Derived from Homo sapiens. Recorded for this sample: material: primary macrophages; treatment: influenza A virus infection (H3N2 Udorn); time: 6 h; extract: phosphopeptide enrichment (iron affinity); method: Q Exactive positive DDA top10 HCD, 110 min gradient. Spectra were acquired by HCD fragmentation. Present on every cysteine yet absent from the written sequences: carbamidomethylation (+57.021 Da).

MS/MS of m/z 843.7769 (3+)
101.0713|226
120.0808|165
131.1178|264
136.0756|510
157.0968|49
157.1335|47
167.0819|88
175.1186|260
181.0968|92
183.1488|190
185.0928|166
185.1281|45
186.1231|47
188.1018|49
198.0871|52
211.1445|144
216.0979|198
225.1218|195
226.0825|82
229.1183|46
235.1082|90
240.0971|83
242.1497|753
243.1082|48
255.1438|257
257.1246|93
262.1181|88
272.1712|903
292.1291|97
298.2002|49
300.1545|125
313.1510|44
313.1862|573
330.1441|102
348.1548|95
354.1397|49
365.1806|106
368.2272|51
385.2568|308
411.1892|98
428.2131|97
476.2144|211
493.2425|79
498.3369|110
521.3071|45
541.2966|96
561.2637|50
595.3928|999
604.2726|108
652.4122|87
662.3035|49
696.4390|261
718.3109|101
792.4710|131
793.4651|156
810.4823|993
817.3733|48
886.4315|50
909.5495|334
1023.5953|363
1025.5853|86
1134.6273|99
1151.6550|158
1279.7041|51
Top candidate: LQALDFNTPSYQQNVNTPILPR (confidence 99%)
Modifications: none; Elemental formula: C113H177N31O35; Theoretical neutral mass: 2528.3023 Da; Precursor mass error: +2.6 ppm; Bonds covered: 14 of 21; Protein match: Neutral cholesterol ester hydrolase 1 (NCEH1, Q6PIU2); Residues: 224-245; Neutral mass: 2528.309 Da; Residues whose order the peaks leave open: L1-Q2, L4-D5, F6-Y11
Ion assignments:
101.0713|226 (Imm-Q)
120.0808|165 (Imm-F)
131.1178|264 (?)
136.0756|510 (Imm-Y)
157.0968|49 (internal PS-CO)
157.1335|47 (internal AL-CO)
167.0819|88 (internal PS-H2O)
175.1186|260 (y1)
181.0968|92 (?)
183.1488|190 (internal PI-CO)
185.0928|166 (internal PS)
185.1281|45 (internal AL)
186.1231|47 (?)
188.1018|49 (internal NT-CO)
198.0871|52 (internal NT-H2O)
211.1445|144 (internal PI)
216.0979|198 (internal NT)
225.1218|195 (b2-NH3)
226.0825|82 (?)
229.1183|46 (internal LD)
235.1082|90 (?)
240.0971|83 (?)
242.1497|753 (b2)
243.1082|48 (internal QN)
255.1438|257 (y2-NH3)
257.1246|93 (internal QQ)
262.1181|88 (internal FN)
272.1712|903 (y2)
292.1291|97 (internal YQ)
298.2002|49 (y5^2)
300.1545|125 (internal ALD)
313.1510|44 (internal NTP)
313.1862|573 (b3)
330.1441|102 (internal PSY-H2O)
348.1548|95 (internal PSY)
354.1397|49 (?)
365.1806|106 (?)
368.2272|51 (y3-NH3)
385.2568|308 (y3)
411.1892|98 (?)
428.2131|97 (internal QALD)
476.2144|211 (internal PSYQ)
493.2425|79 (?)
498.3369|110 (y4)
521.3071|45 (?)
541.2966|96 (b5)
561.2637|50 (?)
595.3928|999 (y5)
604.2726|108 (internal PSYQQ)
652.4122|87 (?)
662.3035|49 (?)
696.4390|261 (y6)
718.3109|101 (internal PSYQQN)
792.4710|131 (y7-H2O)
793.4651|156 (?)
810.4823|993 (y7)
817.3733|48 (?)
886.4315|50 (b8-NH3)
909.5495|334 (y8)
1023.5953|363 (y9)
1025.5853|86 (?)
1134.6273|99 (y10-NH3)
1151.6550|158 (y10)
1279.7041|51 (y11)